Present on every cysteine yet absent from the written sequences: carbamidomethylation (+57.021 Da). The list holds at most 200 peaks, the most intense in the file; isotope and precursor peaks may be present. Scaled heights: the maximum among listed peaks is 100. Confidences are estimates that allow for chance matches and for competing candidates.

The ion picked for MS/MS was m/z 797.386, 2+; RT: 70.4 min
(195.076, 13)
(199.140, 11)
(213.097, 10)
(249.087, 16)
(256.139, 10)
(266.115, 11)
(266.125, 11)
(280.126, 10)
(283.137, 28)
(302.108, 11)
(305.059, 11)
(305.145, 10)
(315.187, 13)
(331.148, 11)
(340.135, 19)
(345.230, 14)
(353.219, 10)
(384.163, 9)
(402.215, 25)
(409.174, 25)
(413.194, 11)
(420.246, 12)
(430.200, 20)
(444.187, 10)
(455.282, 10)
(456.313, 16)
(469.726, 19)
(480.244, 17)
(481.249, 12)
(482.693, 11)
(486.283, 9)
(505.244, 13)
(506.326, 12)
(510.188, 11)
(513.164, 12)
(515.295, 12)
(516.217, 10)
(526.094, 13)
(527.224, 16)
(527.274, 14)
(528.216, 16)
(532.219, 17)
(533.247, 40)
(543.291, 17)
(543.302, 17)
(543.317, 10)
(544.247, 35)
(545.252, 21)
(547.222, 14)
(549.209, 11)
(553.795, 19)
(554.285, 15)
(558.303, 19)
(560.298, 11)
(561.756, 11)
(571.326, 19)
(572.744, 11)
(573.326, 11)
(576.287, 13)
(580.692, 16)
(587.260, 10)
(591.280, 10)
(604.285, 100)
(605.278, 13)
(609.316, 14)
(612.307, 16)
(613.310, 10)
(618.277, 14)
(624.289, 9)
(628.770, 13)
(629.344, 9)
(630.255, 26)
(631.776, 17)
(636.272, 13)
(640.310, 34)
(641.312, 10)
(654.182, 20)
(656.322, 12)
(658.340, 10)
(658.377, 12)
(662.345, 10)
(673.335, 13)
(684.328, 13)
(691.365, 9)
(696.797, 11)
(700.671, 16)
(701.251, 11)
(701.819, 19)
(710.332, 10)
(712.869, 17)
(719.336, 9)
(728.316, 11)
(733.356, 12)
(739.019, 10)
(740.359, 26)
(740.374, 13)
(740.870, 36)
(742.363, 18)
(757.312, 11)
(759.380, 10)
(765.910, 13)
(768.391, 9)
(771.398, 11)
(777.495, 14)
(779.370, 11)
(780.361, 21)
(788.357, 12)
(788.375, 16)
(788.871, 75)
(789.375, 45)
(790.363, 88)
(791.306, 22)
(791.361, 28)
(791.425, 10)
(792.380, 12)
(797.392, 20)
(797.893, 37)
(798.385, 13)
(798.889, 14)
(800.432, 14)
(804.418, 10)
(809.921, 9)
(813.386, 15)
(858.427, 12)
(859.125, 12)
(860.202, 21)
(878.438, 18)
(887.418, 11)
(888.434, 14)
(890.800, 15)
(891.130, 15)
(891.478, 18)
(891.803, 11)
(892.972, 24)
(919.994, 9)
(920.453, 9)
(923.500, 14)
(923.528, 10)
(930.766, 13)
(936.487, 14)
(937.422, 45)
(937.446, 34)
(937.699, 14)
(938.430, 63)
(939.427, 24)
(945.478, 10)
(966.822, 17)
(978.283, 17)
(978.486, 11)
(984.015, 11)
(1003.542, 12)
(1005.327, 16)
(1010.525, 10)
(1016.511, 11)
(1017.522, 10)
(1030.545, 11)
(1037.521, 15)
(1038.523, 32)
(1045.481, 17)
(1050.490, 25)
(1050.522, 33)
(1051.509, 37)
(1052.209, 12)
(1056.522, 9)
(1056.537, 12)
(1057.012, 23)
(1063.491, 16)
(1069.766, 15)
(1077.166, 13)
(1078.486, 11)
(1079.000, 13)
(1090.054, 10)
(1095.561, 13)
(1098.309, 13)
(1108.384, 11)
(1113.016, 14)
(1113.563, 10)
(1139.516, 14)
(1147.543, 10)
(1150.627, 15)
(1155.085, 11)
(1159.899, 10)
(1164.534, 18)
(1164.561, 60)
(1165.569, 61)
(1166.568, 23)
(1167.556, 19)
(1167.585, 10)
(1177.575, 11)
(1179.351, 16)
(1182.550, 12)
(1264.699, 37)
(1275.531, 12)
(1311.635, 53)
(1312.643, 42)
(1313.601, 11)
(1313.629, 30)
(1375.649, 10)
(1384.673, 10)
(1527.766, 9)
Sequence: NPAFNLFWAGWDR
How sure: 99%
Modified residues: none
Monoisotopic mass: 1592.7524 Da
Bonds covered: 8 of 12
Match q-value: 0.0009
Peptide ends: one end was not made by the enzyme
Matched peaks:
| m/z | ion |
|---|---|
| 604.285 | y5 |
| 790.363 | y6 |
| 788.871 | precursor-NH3++ |
| 1165.569 | y9 isotope |
| 1164.561 | y9 |
| 1311.635 | y10 |
| 937.422 | y7 |
| 789.375 | precursor-NH3++ isotope |
| 1312.643 | y10 isotope |
| 533.247 | y4 |
| 544.247 | b5 |
| 640.310 | b6-NH3 |
| 1050.522 | y8 |
| 791.361 | y6 isotope |
| 283.137 | b3 |
| 740.359 | y12++ |
| 402.215 | a4 |
| 1166.568 | y9 2nd isotope |
| 545.252 | b5 isotope |
| 430.200 | b4 |
| 543.291 | int PAFNL |
| 527.224 | b5-NH3 |
| 788.375 | precursor-H2O++ |
| 195.076 | b2-NH3 |
| 656.322 | y10++ |
| 266.115 | b3-NH3 |
| 516.217 | y4-NH3 |
| 641.312 | b6-NH3 isotope |
| 804.418 | b7 |
| 1147.543 | y9-NH3 |
| 587.260 | y5-NH3 |

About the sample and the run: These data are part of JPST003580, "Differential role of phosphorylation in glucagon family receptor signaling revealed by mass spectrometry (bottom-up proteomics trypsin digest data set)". The sample originates from Homo sapiens. Sample details: strain: FreeStyle 293-F; material: cells; treatment: biotinylated GCGR agonist; dose: 1 µM; time: 10 min. Protease: trypsin.